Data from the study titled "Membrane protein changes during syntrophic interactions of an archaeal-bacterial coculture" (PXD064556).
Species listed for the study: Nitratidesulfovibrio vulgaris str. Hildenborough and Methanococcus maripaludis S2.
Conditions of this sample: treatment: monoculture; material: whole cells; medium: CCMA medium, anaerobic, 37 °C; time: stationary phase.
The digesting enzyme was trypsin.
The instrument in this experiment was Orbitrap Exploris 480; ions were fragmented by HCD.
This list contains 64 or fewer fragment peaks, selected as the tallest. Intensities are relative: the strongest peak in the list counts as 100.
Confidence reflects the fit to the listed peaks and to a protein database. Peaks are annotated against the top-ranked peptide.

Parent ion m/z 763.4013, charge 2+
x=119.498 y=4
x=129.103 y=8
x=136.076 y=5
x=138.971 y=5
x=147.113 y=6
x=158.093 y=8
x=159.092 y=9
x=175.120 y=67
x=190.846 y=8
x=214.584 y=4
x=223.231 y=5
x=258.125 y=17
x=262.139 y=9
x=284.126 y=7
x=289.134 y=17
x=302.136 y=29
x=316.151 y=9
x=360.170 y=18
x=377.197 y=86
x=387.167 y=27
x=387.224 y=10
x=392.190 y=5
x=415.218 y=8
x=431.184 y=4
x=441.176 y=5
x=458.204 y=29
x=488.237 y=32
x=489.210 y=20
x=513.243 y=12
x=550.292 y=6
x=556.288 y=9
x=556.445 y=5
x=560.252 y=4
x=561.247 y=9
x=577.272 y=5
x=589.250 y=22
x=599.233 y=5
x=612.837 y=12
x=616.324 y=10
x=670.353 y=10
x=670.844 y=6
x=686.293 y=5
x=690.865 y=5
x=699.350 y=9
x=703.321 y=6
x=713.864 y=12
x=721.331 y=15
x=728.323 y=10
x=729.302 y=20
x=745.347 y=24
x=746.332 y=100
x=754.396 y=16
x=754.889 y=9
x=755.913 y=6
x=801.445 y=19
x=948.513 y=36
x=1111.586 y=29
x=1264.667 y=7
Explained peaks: 147.113 = y1 | 262.139 = y2 | 488.237 = y4 | 616.324 = y5 | 801.445 = y7 | 948.513 = y8 | 1111.586 = y9 | 556.288 = y9(2+) | 612.837 = y10(2+) | 670.353 = y11(2+) | 713.864 = y12(2+) | 302.136 = b3 | 415.218 = b4 | 1264.667 = b11 | 129.103 = y1-18 | 284.126 = b3-18 | 387.224 = a4 | 754.396 = parent-18(2+) | 754.889 = parent-17(2+) | 316.151 = int. SDL | 136.076 = imm. Y
Best candidate: VSDLYFGKKPEDK
Estimated confidence: high, 99%
Not ruled out: none in contention
Chemical formula: C70H108N16O22; Theoretical neutral mass: 1524.7824 Da; Precursor mass error: +3.7 ppm; Species: Methanococcus maripaludis; Neutral mass: 1524.788 Da; Residues whose order the peaks leave open: G7-K8, P10-E11